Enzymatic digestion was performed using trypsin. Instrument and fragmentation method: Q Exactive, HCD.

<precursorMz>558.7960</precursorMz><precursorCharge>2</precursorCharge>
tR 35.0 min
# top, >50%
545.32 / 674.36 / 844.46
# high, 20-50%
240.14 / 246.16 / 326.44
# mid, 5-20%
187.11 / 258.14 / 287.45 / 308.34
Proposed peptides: {"SGQGLEWIAR": "highly likely"}
Formula: C49H77N15O15 | Theoretical neutral mass: 1115.5724 Da | Error: +4.6 ppm | Observed mass: 1115.577 Da
Peaks accounted for: y7 at 844.46, y4 at 545.32, y5 at 674.36, y2 at 246.16